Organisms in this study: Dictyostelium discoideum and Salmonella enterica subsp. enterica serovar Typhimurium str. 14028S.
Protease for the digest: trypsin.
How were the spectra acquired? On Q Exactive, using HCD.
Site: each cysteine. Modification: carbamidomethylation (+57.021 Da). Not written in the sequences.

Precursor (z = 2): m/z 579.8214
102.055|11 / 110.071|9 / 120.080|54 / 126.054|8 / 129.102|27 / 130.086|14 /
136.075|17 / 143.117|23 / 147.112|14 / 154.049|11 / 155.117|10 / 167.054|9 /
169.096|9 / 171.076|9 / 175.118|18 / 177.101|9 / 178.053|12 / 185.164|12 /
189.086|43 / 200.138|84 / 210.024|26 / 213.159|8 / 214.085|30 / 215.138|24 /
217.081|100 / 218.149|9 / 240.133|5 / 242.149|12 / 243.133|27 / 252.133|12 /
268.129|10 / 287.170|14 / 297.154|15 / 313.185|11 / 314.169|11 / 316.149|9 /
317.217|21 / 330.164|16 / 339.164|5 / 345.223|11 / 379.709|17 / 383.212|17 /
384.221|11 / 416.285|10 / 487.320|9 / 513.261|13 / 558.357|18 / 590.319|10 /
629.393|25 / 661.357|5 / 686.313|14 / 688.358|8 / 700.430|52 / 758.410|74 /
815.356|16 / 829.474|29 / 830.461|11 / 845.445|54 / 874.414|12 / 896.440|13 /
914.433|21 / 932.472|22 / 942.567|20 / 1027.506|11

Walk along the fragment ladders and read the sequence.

Precursor record: m/z 579.8214 | charge 2+ | neutral mass 1157.628 Da.

y series, C-terminal residue first, counted from water plus a proton (19.018):
y1 147.112: +128.094 = K
y2 218.149: +71.037 = A
y3 317.217: +99.068 = V
y4 416.285: +99.068 = V
y5 487.320: +71.035 = A
y6 558.357: +71.037 = A
y7 629.393: +71.036 = A
y8 700.430: +71.037 = A
y9 829.474: +129.044 = E
y10 942.567: +113.093 = L/I
Interval from the last y ion to the full peptide (MH+): 216.07 = a gap, perhaps D + T, or E + S

b series read N-terminus first; origin at a proton (1.007):
b2 217.081: +216.074 = a gap, perhaps D + T, or E + S
b3 330.164: +113.083 = L/I

From these steps alone: [216.074 Da]LEAAAAVVAK. L = Leu or Ile.

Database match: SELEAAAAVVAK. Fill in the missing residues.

- SE: calculated 216.075, observed 216.074
Its calculated mass is 1157.629 Da, and the precursor gives 1157.628.

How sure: high, 99%
Fragment assignments: y1 at 147.112, y2 at 218.149, y3 at 317.217, y4 at 416.285, y5 at 487.320, y6 at 558.357, y7 at 629.393, y8 at 700.430, y9 at 829.474, y10 at 942.567, b2 at 217.081, b3 at 330.164, y1-H2O at 129.102, y1-NH3 at 130.086, y2-H2O at 200.138, a2 at 189.086, int. AAV at 242.149, int. AAAV at 313.185, int. LEA at 314.169, imm. E at 102.055